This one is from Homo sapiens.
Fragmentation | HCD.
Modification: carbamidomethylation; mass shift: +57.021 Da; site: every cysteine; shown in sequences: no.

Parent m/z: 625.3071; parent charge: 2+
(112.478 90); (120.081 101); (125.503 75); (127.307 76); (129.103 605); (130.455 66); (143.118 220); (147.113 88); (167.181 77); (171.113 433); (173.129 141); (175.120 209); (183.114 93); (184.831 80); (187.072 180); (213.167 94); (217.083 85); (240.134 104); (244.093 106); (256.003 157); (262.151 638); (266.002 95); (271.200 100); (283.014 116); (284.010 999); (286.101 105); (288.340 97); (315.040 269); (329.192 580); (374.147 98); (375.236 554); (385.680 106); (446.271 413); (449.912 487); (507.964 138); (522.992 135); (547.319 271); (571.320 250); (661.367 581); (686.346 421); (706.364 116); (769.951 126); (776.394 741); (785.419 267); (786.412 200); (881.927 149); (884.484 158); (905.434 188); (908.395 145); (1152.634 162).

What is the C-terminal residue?
R, arginine.

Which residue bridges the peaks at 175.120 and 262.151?
The gap is 87.031, which matches serine (S), residue mass 87.032.

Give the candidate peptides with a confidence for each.
LGSSEDNTALSR, 99%

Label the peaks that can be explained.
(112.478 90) unknown; (120.081 101) unknown; (125.503 75) unknown; (127.307 76) unknown; (129.103 605) unknown; (130.455 66) unknown; (143.118 220) a2; (147.113 88) unknown; (167.181 77) unknown; (171.113 433) b2; (173.129 141) unknown; (175.120 209) y1; (183.114 93) unknown; (184.831 80) unknown; (187.072 180) unknown; (213.167 94) unknown; (217.083 85) unknown; (240.134 104) b3-H2O; (244.093 106) unknown; (256.003 157) unknown; (262.151 638) y2; (266.002 95) unknown; (271.200 100) unknown; (283.014 116) unknown; (284.010 999) unknown; (286.101 105) unknown; (288.340 97) unknown; (315.040 269) unknown; (329.192 580) unknown; (374.147 98) unknown; (375.236 554) y3; (385.680 106) unknown; (446.271 413) y4; (449.912 487) unknown; (507.964 138) unknown; (522.992 135) unknown; (547.319 271) y5; (571.320 250) unknown; (661.367 581) y6; (686.346 421) unknown; (706.364 116) unknown; (769.951 126) unknown; (776.394 741) y7; (785.419 267) unknown; (786.412 200) unknown; (881.927 149) unknown; (884.484 158) unknown; (905.434 188) y8; (908.395 145) unknown; (1152.634 162) unknown.

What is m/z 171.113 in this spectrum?
At m/z 171.113 the ion is b2, which denotes the first 2 residues (LG), charge 1+.

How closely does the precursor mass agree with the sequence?
Since the calculated m/z is 625.3046, the error works out to +4.0 ppm.